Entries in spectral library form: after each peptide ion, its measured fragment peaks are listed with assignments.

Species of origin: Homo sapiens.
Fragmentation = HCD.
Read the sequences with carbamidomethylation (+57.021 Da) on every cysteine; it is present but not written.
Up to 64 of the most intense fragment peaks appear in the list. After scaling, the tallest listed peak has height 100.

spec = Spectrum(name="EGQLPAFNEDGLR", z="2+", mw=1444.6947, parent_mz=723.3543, peaks=[
    (101.071, 20, "imm. Q"),
    (102.055, 3, "a1"),
    (120.081, 4, "imm. F"),
    (129.066, 5),
    (129.102, 1),
    (136.076, 2),
    (141.102, 3, "PA-CO internal"),
    (147.076, 1),
    (147.112, 1),
    (159.091, 2),
    (169.061, 5, "b2-H2O"),
    (169.097, 4, "PA internal"),
    (173.129, 2),
    (175.119, 6, "y1"),
    (186.087, 9, "GQ internal"),
    (187.071, 1, "b2"),
    (197.129, 2),
    (201.123, 3),
    (204.098, 3),
    (214.155, 2, "QL-CO internal"),
    (215.139, 1),
    (227.066, 2, "ED-H2O internal"),
    (242.150, 2, "QL internal"),
    (243.133, 2),
    (245.076, 8, "ED internal"),
    (269.125, 3),
    (280.094, 2),
    (287.135, 3, "a3"),
    (297.119, 36, "b3-H2O"),
    (299.171, 1, "GQL internal"),
    (312.155, 2),
    (315.130, 40, "b3"),
    (340.150, 2),
    (345.224, 15, "y3"),
    (358.160, 2),
    (365.181, 2),
    (382.207, 1),
    (400.219, 3, "a4"),
    (404.227, 1),
    (410.203, 3, "b4-H2O"),
    (427.183, 2),
    (428.216, 4, "b4"),
    (460.252, 3, "y4"),
    (461.247, 9),
    (496.206, 2),
    (509.751, 14, "y9(2+)"),
    (514.213, 2),
    (560.316, 7),
    (566.295, 3, "y10(2+)"),
    (589.294, 2, "y5"),
    (673.400, 7),
    (674.279, 1, "PAFNED internal"),
    (703.335, 6, "y6"),
    (802.441, 14),
    (850.404, 9, "y7"),
    (915.527, 6),
    (921.442, 9, "y8"),
    (1000.483, 2, "y9-H2O"),
    (1001.470, 3, "y9-NH3"),
    (1002.561, 6),
    (1003.579, 2),
    (1018.495, 100, "y9"),
    (1089.591, 11),
    (1131.580, 8, "y10")
])
Probability correct: 99%

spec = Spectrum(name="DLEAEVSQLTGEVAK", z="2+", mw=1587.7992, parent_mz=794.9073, peaks=[
    (110.072, 8),
    (120.081, 17),
    (120.172, 6),
    (129.103, 24, "y1-H2O"),
    (133.493, 7),
    (136.075, 7),
    (147.113, 11, "y1"),
    (150.797, 6),
    (159.091, 11),
    (177.438, 7),
    (182.081, 8),
    (187.145, 15, "LT-CO internal"),
    (201.087, 22, "EA internal"),
    (201.123, 100, "a2"),
    (211.142, 8),
    (215.138, 10, "LT internal"),
    (218.150, 11, "y2"),
    (229.119, 91, "b2"),
    (243.098, 40),
    (244.129, 11),
    (271.438, 10),
    (300.746, 9),
    (302.881, 10),
    (312.120, 11),
    (314.134, 11),
    (317.217, 20, "y3"),
    (345.879, 10),
    (358.160, 72, "b3"),
    (360.763, 10),
    (429.200, 17, "b4"),
    (441.930, 16),
    (441.999, 10),
    (443.177, 13),
    (445.172, 11),
    (503.286, 13, "y5"),
    (552.934, 15),
    (558.253, 13),
    (604.331, 39, "y6"),
    (717.419, 17, "y7"),
    (910.505, 40),
    (932.503, 85, "y9"),
    (1031.562, 72, "y10"),
    (1060.632, 14),
    (1160.614, 49, "y11"),
    (1231.660, 24, "y12"),
    (1489.558, 14)
])
Probability correct: 99%

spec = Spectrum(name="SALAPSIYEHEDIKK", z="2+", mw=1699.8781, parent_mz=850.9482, peaks=[
    (129.102, 14, "y1-H2O"),
    (130.086, 4, "y1-NH3"),
    (131.082, 6, "a2"),
    (147.113, 10, "y1"),
    (157.134, 3, "AL-CO internal"),
    (159.076, 16, "b2"),
    (185.092, 7, "PS internal"),
    (185.128, 4, "AL internal"),
    (227.139, 15),
    (254.150, 5, "b3-H2O"),
    (272.160, 100, "b3"),
    (275.208, 10, "y2"),
    (280.166, 6, "PSI-H2O internal"),
    (284.160, 3),
    (298.176, 7, "PSI internal"),
    (315.203, 7, "a4"),
    (325.186, 4, "b4-H2O"),
    (343.198, 20, "b4"),
    (351.203, 3),
    (388.292, 10, "y3"),
    (495.221, 3, "HEDI internal"),
    (503.322, 5, "y4"),
    (587.810, 4, "y9(2+)"),
    (590.283, 3, "PSIYE internal"),
    (617.307, 5),
    (623.315, 4),
    (631.325, 6, "y10(2+)"),
    (632.358, 6, "y5"),
    (660.811, 3),
    (661.309, 4),
    (670.843, 5, "y11-H2O(2+)"),
    (674.243, 3),
    (679.851, 57, "y11(2+)"),
    (706.362, 3, "y12-H2O(2+)"),
    (715.371, 19, "y12(2+)"),
    (727.335, 4),
    (769.422, 15, "y6"),
    (771.915, 4, "y13(2+)"),
    (772.412, 4, "y13(2+) isotope"),
    (787.325, 6),
    (833.432, 3),
    (856.381, 6),
    (883.502, 3),
    (898.460, 9, "y7"),
    (962.476, 3),
    (971.410, 19),
    (1042.453, 3),
    (1043.485, 3),
    (1056.499, 4),
    (1061.526, 24, "y8"),
    (1084.496, 18),
    (1086.517, 3),
    (1155.539, 4),
    (1156.541, 4),
    (1174.605, 7, "y9"),
    (1212.598, 10),
    (1230.603, 4),
    (1231.589, 3),
    (1261.643, 12, "y10"),
    (1313.606, 6, "b12"),
    (1340.685, 9, "y11-H2O"),
    (1358.695, 95, "y11"),
    (1426.686, 3, "b13"),
    (1429.732, 12, "y12")
])
Probability correct: 99%